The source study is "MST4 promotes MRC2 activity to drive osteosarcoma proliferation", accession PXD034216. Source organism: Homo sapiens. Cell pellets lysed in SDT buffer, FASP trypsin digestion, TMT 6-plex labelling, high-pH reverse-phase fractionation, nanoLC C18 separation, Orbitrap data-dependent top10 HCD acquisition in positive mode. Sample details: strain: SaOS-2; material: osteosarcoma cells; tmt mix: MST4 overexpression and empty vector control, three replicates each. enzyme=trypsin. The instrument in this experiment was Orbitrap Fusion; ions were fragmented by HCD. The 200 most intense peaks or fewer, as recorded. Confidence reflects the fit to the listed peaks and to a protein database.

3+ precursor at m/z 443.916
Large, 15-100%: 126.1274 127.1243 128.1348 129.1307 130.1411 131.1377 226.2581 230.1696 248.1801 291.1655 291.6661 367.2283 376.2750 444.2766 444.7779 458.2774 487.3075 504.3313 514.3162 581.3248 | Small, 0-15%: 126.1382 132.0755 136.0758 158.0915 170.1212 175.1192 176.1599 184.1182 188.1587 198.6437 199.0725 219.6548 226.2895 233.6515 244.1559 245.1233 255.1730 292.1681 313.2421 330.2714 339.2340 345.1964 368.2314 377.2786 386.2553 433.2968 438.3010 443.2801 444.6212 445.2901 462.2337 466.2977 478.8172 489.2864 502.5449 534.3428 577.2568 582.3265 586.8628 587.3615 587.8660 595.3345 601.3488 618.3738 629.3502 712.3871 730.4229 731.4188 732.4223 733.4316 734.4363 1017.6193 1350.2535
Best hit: (+229.16)-HVDMNQK(+229.16)
Chance of being right: 99%
Mods: a TMT 6/10/11-plex tag on the N-terminus and a TMT 6/10/11-plex tag on K7
Molecular formula: C51[13C]8H98N14[15N]2O16S
Theoretical neutral mass: 1328.7277 Da
Intensity explained: 66%
Bond coverage: 6 of 6
Protein match: Serine/threonine-protein kinase ATR (ATR, Q13535)
Protein positions: 453-459
Measured neutral mass: 1328.726 Da
Matched peaks:
tag reporter 130.14
b3 2+ 291.17
b1 367.23
cleaved tag 230.17
tag reporter 131.14
tag reporter 129.13
tag reporter 127.12
tag reporter 126.13
b3 581.32
tag reporter 128.13
y1 376.28
b3 2+ 13C 291.67
y2 504.33
y2-NH3 487.31
b3 13C 582.33
a1 339.23
y3-NH3 601.35
y3 618.37
b1 2+ 184.12
b2 466.30
b1 13C 368.23
y1 13C 377.28
b3 2+ 13C2 292.17
b2 2+ 233.65
a2 438.30
y2-NH3 2+ 244.16